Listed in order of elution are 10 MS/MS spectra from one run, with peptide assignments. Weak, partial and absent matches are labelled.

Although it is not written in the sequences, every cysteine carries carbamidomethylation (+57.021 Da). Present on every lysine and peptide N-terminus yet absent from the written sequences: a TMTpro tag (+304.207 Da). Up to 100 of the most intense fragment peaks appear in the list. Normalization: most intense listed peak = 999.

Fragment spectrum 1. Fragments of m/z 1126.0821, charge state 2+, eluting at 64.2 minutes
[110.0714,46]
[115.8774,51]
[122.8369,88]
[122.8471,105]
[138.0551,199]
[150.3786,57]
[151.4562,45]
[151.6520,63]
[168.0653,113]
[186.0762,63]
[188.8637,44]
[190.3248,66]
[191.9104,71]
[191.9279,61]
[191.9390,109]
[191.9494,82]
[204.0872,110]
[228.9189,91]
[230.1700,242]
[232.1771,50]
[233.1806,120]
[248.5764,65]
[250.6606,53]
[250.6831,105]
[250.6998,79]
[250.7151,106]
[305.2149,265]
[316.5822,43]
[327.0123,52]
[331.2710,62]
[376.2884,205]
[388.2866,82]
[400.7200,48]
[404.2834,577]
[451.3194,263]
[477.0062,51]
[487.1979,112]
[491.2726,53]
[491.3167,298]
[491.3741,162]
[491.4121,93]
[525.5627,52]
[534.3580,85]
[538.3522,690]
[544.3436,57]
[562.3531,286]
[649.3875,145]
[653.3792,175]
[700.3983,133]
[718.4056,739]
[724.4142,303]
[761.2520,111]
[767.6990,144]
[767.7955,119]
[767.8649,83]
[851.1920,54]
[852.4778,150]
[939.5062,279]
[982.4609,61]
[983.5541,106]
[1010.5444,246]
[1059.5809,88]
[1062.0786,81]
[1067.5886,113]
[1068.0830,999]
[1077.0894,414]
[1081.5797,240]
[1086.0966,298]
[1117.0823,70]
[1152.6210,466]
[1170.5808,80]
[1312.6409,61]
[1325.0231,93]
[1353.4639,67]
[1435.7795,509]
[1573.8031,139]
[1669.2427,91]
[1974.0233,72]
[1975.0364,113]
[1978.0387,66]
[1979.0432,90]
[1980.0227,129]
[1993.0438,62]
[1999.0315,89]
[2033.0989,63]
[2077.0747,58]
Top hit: VSASS(ph)PSVAAASQADSK
Match confidence: 99%
Alternative assignments: none
Modifications: phosphorylation on S5
Precursor mass error: +4.7 ppm
Cleavages seen: 14 of 16
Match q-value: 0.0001
Protein match: Glucocorticoid receptor (Nr3c1, P06537)
Peak assignments: 451.3194 [y1] | 538.3522 [y2] | 653.3792 [y3] | 724.4142 [y4] | 852.4778 [y5] | 939.5062 [y6] | 1010.5444 [y7] | 1081.5797 [y8] | 1152.6210 [y9] | 1435.7795 [y12] | 404.2834 [b1] | 491.3167 [b2] | 562.3531 [b3] | 649.3875 [b4] | 1170.5808 [b9] | 1312.6409 [b11] | 544.3436 [b3-H2O] | 718.4056 [b5-H3PO4] | 982.4609 [b7-H2O] | 376.2884 [a1] | 534.3580 [a3] | 1077.0894 [parent-H3PO4 2+] | 1117.0823 [parent-H2O 2+] | 305.2149 [whole tag]

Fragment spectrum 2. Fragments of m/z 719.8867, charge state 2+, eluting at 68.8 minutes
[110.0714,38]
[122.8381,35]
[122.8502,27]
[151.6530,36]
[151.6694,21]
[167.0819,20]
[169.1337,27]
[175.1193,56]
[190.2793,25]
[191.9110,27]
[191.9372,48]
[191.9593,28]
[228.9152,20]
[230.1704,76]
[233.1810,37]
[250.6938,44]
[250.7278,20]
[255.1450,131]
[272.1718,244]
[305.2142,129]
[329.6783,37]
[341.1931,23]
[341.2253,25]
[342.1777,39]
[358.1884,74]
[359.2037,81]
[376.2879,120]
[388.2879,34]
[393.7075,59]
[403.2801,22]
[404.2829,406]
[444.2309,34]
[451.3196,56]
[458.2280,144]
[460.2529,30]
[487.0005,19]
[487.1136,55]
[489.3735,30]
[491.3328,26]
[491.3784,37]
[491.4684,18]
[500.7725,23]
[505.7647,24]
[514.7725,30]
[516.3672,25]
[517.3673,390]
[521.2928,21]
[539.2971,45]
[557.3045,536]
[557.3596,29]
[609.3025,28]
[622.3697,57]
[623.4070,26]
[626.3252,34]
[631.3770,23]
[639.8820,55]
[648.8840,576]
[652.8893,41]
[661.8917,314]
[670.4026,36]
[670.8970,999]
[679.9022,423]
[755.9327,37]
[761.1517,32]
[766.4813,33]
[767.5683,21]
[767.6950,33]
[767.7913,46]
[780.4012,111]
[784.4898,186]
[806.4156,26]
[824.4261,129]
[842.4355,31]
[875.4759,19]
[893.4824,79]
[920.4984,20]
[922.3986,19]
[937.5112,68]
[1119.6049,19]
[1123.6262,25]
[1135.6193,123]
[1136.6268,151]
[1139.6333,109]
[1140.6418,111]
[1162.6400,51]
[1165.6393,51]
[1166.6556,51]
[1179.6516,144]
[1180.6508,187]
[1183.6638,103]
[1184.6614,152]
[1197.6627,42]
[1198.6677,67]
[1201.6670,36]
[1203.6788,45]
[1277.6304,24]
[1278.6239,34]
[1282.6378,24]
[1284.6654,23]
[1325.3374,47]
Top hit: VLPTS(ph)PTSPR
Match confidence: 95%
Alternative assignments: none
Modifications: phosphorylation on S5
Precursor mass error: +2.4 ppm
Cleavages seen: 7 of 9
Protein match: SH3 and multiple ankyrin repeat domains protein 1 (Shank1, D3YZU1)
Peak assignments: 175.1193 [y1] | 272.1718 [y2] | 359.2037 [y3] | 460.2529 [y4] | 557.3045 [y5] | 922.3986 [y8] | 404.2829 [b1] | 517.3673 [b2] | 255.1450 [y2-NH3] | 341.1931 [y3-H2O] | 342.1777 [y3-NH3] | 539.2971 [y5-H2O] | 626.3252 [y6-H3PO4] | 824.4261 [y8-H3PO4] | 937.5112 [y9-H3PO4] | 784.4898 [b5-H3PO4] | 376.2879 [a1] | 489.3735 [a2] | 670.8970 [parent-H3PO4 2+] | 305.2142 [whole tag]

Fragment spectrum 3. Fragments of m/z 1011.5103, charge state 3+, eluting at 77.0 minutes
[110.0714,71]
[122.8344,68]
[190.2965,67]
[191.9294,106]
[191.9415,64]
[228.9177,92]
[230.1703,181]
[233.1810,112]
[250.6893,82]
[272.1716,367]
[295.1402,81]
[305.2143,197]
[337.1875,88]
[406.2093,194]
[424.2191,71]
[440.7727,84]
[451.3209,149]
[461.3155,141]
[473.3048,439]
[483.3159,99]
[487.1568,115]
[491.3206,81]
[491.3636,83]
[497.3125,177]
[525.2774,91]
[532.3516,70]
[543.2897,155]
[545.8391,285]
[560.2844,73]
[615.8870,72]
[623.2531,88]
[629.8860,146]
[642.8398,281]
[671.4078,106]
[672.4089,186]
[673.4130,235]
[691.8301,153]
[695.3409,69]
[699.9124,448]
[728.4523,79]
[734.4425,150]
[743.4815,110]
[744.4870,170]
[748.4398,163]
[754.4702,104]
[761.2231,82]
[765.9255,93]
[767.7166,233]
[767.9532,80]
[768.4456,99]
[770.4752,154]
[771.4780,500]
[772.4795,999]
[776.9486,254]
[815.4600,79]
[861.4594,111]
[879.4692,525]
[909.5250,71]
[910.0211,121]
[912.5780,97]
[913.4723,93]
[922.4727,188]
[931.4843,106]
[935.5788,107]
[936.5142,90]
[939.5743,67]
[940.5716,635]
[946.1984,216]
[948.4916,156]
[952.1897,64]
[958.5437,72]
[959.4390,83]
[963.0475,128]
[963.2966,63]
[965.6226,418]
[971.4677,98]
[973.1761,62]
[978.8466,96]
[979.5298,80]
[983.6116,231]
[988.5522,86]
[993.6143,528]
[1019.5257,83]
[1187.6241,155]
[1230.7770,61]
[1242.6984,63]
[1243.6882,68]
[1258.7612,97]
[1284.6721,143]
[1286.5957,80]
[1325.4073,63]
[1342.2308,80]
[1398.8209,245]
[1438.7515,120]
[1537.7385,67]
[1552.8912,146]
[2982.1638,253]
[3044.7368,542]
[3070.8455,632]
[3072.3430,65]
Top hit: RAPPGPLPPAAS(ph)PGPPAASPPAAPSS(ph)PR
Match confidence: 60%
Alternative assignments: RAPPGPLPPAAS(ph)PGPPAAS(ph)PPAAPSSPR (35%)
Protein match: Potassium/sodium hyperpolarization-activated cyclic nucleotide-gated channel 2 (Hcn2, O88703)
Peak assignments (top candidate): 272.1716 [y2] | 623.2531 [y5] | 959.4390 [y9] | 691.8301 [y14 2+] | 1286.5957 [y27 2+] | 461.3155 [b1] | 532.3516 [b2] | 440.7727 [b6 2+] | 993.6143 [b7] | 497.3125 [b7 2+] | 545.8391 [b8 2+] | 1258.7612 [b10] | 629.8860 [b10 2+] | 525.2774 [y5-H3PO4] | 861.4594 [y9-H3PO4] | 948.4916 [y10-H3PO4] | 1019.5257 [y11-H3PO4] | 1187.6241 [y13-H3PO4] | 1284.6721 [y14-H3PO4] | 642.8398 [y14-H3PO4 2+] | 1438.7515 [y16-H3PO4] | 971.4677 [y21-H3PO4 2+] | 1398.8209 [b12-H3PO4] | 699.9124 [b12-H3PO4 2+] | 748.4398 [b13-H3PO4 2+] | 1552.8912 [b14-H3PO4] | 776.9486 [b14-H3PO4 2+] | 909.5250 [b17-H3PO4 2+] | 988.5522 [b19-H3PO4 2+] | 965.6226 [a7] | 978.8466 [parent-H3PO4 3+] | 337.1875 [internal-PPAA] | 424.2191 [internal-PPAAS] | 305.2143 [whole tag] | 910.0211 [b17-H3PO4 2+ isotope]

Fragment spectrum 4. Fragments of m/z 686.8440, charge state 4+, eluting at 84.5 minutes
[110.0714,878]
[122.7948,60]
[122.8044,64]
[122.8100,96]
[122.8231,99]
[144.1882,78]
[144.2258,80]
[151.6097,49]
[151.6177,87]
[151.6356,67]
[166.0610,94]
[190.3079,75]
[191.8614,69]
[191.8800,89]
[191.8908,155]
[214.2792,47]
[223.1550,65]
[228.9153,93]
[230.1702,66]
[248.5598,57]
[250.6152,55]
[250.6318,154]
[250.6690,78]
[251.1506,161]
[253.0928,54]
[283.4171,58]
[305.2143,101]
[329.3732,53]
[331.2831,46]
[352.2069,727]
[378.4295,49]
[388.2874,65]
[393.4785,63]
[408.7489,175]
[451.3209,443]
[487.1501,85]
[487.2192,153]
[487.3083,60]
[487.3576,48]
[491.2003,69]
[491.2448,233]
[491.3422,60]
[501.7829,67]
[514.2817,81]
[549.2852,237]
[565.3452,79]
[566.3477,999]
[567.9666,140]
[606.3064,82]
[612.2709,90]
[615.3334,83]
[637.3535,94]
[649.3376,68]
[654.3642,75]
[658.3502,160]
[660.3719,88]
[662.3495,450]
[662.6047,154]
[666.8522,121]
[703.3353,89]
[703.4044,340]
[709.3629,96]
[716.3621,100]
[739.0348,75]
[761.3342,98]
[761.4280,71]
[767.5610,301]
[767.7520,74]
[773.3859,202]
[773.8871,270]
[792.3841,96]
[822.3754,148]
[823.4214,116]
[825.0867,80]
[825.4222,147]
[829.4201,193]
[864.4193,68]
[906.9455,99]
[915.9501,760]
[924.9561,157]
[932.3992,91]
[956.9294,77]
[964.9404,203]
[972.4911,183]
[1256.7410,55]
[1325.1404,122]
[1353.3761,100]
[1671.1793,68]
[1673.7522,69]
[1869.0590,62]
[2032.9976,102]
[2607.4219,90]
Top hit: EDGWIRVS(ph)SDNVADLHDK
Match confidence: 95%
Alternative assignments: none
Modifications: phosphorylation on S8
Precursor mass error: +0.2 ppm
Cleavages seen: 10 of 17
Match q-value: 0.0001
Protein match: Proteasome subunit beta type-5 (Psmb5, O55234)
Peak assignments: 451.3209 [y1] | 566.3477 [y2] | 703.4044 [y3] | 352.2069 [y3 2+] | 408.7489 [y4 2+] | 501.7829 [y6 2+] | 709.3629 [y10 2+] | 549.2852 [b2] | 606.3064 [b3] | 792.3841 [b4] | 822.3754 [b11 2+] | 964.9404 [b14 2+] | 615.3334 [b8-H3PO4 2+] | 716.3621 [b10-H3PO4 2+] | 773.3859 [b11-H3PO4 2+] | 915.9501 [b14-H3PO4 2+] | 972.4911 [b15-H3PO4 2+] | 662.3495 [parent-H3PO4 4+] | 223.1550 [internal-LH-CO] | 251.1506 [internal-LH] | 253.0928 [internal-HD] | 110.0714 [imm(H)] | 305.2143 [whole tag] | 662.6047 [parent-H3PO4 4+ isotope] | 773.8871 [b11-H3PO4 2+ isotope]

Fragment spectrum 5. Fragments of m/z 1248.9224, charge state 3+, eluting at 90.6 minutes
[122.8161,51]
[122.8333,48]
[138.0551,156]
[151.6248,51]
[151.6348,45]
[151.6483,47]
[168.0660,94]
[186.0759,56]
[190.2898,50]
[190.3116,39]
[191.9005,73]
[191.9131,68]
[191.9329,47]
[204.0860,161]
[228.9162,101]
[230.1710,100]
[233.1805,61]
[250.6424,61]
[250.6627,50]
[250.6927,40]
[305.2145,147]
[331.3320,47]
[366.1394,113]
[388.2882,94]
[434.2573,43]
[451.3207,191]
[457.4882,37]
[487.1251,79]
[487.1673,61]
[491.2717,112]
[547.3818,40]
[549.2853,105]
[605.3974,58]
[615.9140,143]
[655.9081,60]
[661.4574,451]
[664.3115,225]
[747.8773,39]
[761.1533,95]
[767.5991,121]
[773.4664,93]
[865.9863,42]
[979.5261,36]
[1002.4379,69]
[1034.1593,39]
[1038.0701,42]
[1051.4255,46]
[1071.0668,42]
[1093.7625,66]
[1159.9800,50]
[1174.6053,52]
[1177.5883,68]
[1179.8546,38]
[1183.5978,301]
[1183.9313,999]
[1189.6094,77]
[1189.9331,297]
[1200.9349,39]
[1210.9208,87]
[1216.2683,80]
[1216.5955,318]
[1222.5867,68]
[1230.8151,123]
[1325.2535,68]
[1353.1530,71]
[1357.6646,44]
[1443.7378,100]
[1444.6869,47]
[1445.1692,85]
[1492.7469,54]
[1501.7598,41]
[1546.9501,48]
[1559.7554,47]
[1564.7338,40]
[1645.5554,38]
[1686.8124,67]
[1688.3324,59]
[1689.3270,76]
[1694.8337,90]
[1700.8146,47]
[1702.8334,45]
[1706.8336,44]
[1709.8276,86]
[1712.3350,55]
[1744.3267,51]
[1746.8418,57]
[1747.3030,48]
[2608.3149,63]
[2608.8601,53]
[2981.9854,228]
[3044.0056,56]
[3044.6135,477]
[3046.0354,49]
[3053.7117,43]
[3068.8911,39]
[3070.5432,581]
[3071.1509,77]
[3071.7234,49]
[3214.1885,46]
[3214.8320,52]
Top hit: EDDGT(ph)FGEYRS(ph)FESDAEDHKPLK
Match confidence: 35%
Alternative assignments: EDDGT(ph)FGEYRSFES(ph)DAEDHKPLK (25%); EDDGT(ph)FGEY(ph)RSFESDAEDHKPLK (20%)
Peak assignments (top candidate): 451.3207 [y1] | 661.4574 [y3] | 1093.7625 [y4] | 547.3818 [y4 2+] | 1230.8151 [y5] | 615.9140 [y5 2+] | 773.4664 [y8 2+] | 434.2573 [b1] | 549.2853 [b2] | 664.3115 [b3] | 865.9863 [y10-NH3 2+] | 1051.4255 [b15-H3PO4 2+] | 305.2145 [whole tag]

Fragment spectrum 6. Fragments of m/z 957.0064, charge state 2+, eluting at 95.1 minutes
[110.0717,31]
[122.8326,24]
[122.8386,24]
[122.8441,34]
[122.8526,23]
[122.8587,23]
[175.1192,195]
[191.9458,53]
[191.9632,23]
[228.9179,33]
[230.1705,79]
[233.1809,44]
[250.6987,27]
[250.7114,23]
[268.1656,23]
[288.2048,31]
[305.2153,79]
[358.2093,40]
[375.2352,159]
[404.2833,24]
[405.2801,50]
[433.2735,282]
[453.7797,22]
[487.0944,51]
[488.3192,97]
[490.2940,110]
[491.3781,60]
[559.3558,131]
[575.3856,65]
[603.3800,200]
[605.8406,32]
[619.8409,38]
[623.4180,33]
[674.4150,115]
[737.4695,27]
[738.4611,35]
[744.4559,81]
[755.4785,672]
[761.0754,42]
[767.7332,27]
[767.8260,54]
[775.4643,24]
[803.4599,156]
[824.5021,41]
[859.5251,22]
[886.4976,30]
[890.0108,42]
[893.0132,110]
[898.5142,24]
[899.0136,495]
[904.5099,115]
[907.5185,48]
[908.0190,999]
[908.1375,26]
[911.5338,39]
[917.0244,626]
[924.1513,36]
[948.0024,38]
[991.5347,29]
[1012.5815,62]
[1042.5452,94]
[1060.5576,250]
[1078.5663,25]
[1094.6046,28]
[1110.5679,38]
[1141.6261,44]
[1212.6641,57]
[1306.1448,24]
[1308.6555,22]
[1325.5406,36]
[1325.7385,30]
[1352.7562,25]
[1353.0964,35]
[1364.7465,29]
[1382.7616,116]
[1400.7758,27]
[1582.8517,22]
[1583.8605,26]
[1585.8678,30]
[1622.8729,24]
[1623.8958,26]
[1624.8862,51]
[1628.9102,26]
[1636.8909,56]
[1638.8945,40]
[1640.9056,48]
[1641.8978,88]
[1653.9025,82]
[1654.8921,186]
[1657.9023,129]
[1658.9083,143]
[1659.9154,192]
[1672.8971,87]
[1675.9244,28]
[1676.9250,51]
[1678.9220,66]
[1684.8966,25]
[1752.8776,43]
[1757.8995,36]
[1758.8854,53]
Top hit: QGLAETSS(ph)PVAISLR
Match confidence: 99%
Alternative assignments: none
Modifications: phosphorylation on S8
Precursor mass error: -0.5 ppm
Cleavages seen: 13 of 14
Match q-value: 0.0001
Protein match: Pericentriolar material 1 protein (Pcm1, Q9R0L6)
Peak assignments: 175.1192 [y1] | 288.2048 [y2] | 375.2352 [y3] | 488.3192 [y4] | 559.3558 [y5] | 755.4785 [y7] | 1110.5679 [y10] | 433.2735 [b1] | 490.2940 [b2] | 603.3800 [b3] | 674.4150 [b4] | 803.4599 [b5] | 904.5099 [b6] | 991.5347 [b7] | 358.2093 [y3-NH3] | 737.4695 [y7-H2O] | 824.5021 [y8-H3PO4] | 911.5338 [y9-H3PO4] | 1012.5815 [y10-H3PO4] | 1141.6261 [y11-H3PO4] | 1212.6641 [y12-H3PO4] | 1325.7385 [y13-H3PO4] | 1382.7616 [y14-H3PO4] | 886.4976 [b6-H2O] | 1060.5576 [b8-H3PO4] | 1640.9056 [b14-H3PO4] | 405.2801 [a1] | 575.3856 [a3] | 775.4643 [a5] | 908.0190 [parent-H3PO4 2+] | 948.0024 [parent-H2O 2+] | 268.1656 [internal-PVA] | 305.2153 [whole tag] | 1641.8978 [b14-H3PO4 isotope]

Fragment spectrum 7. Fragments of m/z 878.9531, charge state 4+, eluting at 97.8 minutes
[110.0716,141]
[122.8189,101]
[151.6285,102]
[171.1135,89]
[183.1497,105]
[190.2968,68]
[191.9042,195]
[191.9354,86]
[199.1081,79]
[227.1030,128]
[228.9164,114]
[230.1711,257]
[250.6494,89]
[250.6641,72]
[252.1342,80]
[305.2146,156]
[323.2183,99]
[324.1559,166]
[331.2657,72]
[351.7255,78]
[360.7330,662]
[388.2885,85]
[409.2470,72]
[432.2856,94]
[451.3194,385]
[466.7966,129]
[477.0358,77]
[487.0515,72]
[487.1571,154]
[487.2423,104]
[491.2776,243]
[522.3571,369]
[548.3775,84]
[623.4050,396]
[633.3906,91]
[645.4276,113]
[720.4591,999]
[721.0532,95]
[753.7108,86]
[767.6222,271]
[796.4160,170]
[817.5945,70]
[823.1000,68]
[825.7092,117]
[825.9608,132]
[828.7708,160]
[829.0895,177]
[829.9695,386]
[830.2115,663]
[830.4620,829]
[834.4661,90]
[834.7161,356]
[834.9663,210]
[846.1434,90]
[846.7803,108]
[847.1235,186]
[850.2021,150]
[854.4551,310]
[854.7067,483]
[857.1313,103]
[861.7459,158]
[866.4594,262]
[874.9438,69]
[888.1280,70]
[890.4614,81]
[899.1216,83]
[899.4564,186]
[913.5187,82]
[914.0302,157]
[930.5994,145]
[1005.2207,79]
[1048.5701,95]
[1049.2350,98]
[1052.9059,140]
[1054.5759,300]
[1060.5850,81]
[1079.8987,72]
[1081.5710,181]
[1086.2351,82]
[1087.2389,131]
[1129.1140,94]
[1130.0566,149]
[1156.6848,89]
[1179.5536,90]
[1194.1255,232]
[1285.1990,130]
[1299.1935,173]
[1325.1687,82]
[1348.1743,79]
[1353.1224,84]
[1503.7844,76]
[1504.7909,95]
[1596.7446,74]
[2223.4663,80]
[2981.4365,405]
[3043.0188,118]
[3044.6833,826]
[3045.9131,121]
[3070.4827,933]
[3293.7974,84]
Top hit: KGS(ph)SEES(ph)VDEDRGLVPEPLPTAK
Match confidence: 70%
Alternative assignments: KGS(ph)S(ph)EESVDEDRGLVPEPLPTAK (10%); KGSS(ph)EES(ph)VDEDRGLVPEPLPTAK (5%)
Protein match: Ankyrin-2 (Ank2, Q8C8R3)
Peak assignments (top candidate): 451.3194 [y1] | 522.3571 [y2] | 623.4050 [y3] | 720.4591 [y4] | 360.7330 [y4 2+] | 930.5994 [y6] | 1156.6848 [y8] | 913.5187 [y14 2+] | 1048.5701 [b4] | 351.7255 [y4-H2O 2+] | 432.2856 [b3-H3PO4 2+] | 1130.0566 [b15-H3PO4 2+] | 1348.1743 [b19-H3PO4 2+] | 854.4551 [parent-H3PO4 4+] | 324.1559 [internal-PEP] | 409.2470 [internal-PLPT] | 305.2146 [whole tag] | 854.7067 [parent-H3PO4 4+ isotope]

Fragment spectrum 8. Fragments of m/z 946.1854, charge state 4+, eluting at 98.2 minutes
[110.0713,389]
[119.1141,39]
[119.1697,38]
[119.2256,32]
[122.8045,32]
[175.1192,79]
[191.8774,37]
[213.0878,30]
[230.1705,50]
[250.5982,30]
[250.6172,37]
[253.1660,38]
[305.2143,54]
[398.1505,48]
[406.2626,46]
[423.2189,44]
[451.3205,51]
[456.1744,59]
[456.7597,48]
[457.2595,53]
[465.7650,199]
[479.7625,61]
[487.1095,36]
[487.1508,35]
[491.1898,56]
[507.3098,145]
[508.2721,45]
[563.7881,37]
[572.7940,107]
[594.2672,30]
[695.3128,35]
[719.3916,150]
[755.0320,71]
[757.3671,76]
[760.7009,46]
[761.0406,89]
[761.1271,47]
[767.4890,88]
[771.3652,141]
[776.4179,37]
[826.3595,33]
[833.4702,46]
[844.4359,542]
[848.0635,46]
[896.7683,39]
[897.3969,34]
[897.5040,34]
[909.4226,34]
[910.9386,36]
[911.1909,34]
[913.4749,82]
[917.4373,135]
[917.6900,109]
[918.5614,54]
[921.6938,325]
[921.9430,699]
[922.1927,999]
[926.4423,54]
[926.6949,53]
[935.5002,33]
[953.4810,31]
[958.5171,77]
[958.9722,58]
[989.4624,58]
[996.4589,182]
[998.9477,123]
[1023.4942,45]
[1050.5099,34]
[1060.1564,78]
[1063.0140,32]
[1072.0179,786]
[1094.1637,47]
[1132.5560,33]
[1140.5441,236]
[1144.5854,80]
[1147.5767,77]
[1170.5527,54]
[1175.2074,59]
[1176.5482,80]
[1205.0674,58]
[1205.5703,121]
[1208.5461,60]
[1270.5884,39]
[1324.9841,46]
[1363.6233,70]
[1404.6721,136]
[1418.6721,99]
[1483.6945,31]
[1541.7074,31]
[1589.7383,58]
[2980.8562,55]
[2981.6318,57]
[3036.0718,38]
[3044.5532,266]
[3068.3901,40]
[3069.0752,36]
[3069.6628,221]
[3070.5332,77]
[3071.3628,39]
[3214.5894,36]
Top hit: TTPDGS(ph)IGEMEHPENDLRPLPDVAMTGTCTR
Match confidence: 99%
Alternative assignments: none
Modifications: phosphorylation on S6
Precursor mass error: +0.2 ppm
Cleavages seen: 20 of 30
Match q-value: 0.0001
Protein match: Protocadherin 1 (Pcdh1, F7BJK1)
Peak assignments: 175.1192 [y1] | 594.2672 [y5] | 695.3128 [y6] | 826.3595 [y7] | 897.3969 [y8] | 996.4589 [y9] | 1208.5461 [y11] | 1418.6721 [y13] | 844.4359 [y15 2+] | 958.9722 [y17 2+] | 1023.4942 [y18 2+] | 1072.0179 [y19 2+] | 1140.5441 [y20 2+] | 760.7009 [y20 3+] | 1205.0674 [y21 2+] | 1270.5884 [y22 2+] | 1363.6233 [y24 2+] | 909.4226 [y24 3+] | 406.2626 [b1] | 507.3098 [b2] | 719.3916 [b4] | 776.4179 [b5] | 1063.0140 [y19-H2O 2+] | 958.5171 [b7-H3PO4] | 1144.5854 [b9-H3PO4] | 1404.6721 [b11-H3PO4] | 771.3652 [b12-H3PO4 2+] | 998.9477 [b16-H3PO4 2+] | 921.6938 [parent-H3PO4 4+] | 213.0878 [internal-PD] | 398.1505 [internal-MEH] | 456.1744 [internal-PEND] | 110.0713 [imm(H)] | 305.2143 [whole tag] | 761.0406 [y20 3+ isotope] | 921.9430 [parent-H3PO4 4+ isotope] | 922.1927 [parent-H3PO4 4+ 2nd isotope] | 1205.5703 [y21 2+ isotope]

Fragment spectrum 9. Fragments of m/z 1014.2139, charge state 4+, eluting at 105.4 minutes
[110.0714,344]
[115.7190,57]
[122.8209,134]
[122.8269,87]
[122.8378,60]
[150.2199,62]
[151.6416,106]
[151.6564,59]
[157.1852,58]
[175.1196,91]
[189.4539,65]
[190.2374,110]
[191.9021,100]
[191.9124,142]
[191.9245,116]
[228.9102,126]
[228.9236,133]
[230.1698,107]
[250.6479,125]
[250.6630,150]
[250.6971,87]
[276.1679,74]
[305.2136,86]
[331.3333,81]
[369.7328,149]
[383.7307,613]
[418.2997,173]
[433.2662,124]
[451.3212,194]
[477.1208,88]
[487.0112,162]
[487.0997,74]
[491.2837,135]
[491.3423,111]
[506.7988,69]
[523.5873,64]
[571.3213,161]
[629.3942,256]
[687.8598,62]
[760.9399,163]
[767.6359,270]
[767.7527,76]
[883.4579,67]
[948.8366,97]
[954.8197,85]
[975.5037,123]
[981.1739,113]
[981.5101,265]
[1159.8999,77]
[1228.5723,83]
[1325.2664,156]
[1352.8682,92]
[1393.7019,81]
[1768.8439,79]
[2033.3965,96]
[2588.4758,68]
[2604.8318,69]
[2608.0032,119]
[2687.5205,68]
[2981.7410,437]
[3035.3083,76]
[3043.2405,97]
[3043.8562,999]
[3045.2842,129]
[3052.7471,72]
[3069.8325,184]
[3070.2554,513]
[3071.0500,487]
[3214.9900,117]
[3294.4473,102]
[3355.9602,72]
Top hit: IPNHVFEIDEDCEKDEDS(ph)SSLCS(ph)QK
Match confidence: 20%
Alternative assignments: IPNHVFEIDEDCEKDEDSS(ph)SLCS(ph)QK (20%); IPNHVFEIDEDCEKDEDSSS(ph)LCS(ph)QK (20%); IPNHVFEIDEDCEKDEDSS(ph)S(ph)LCSQK (10%)
Peak assignments (top candidate): 451.3212 [y1] | 418.2997 [b1] | 629.3942 [b3] | 383.7307 [b4 2+] | 433.2662 [b5 2+] | 506.7988 [b6 2+] | 571.3213 [b7 2+] | 110.0714 [imm(H)] | 305.2136 [whole tag]

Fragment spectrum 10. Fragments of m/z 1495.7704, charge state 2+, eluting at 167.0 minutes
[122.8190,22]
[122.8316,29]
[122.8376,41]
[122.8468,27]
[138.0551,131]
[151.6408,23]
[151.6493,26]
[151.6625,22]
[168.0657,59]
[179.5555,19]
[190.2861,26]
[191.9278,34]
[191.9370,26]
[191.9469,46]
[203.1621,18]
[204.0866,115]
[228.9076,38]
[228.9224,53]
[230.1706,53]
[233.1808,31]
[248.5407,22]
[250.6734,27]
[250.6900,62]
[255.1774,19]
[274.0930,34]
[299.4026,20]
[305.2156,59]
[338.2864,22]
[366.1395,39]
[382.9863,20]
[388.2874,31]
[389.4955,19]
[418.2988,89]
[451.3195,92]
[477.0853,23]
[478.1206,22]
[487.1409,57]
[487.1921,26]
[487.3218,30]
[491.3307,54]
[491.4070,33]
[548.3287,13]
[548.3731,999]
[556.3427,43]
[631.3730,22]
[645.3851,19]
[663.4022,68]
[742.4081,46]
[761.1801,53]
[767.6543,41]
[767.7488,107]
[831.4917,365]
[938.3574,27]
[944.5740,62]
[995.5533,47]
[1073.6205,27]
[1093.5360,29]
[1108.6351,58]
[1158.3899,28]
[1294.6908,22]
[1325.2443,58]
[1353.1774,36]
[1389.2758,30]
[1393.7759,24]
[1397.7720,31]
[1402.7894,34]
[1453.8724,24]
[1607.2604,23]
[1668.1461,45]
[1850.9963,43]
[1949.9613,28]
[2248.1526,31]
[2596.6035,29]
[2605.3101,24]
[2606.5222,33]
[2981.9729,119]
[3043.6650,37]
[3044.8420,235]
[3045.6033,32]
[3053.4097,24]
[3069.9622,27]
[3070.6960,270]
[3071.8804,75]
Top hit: LS(ph)S(ph)GEGPVLANVSELELPADPK
Match confidence: 65%
Alternative assignments: LS(ph)SGEGPVLANVS(ph)ELELPADPK (20%); LSS(ph)GEGPVLANVS(ph)ELELPADPK (5%)
Protein match: Fibroblast growth factor receptor 3 (Fgfr3, Q61851)
Peak assignments (top candidate): 451.3195 [y1] | 548.3731 [y2] | 663.4022 [y3] | 831.4917 [y5] | 944.5740 [y6] | 1073.6205 [y7] | 1402.7894 [y10] | 418.2988 [b1] | 938.3574 [b5] | 645.3851 [y3-H2O] | 487.3218 [b2-H3PO4] | 1093.5360 [b8-H3PO4] | 305.2156 [whole tag]

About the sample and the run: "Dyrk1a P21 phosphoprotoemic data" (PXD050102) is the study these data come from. The biological source of the sample is Mus musculus. Experimental condition: material: whole brain; time: postnatal day 21; extract: phosphopeptide immunoaffinity enrichment. Protease used: trypsin. MS instrument: Orbitrap Fusion | fragmentation: HCD.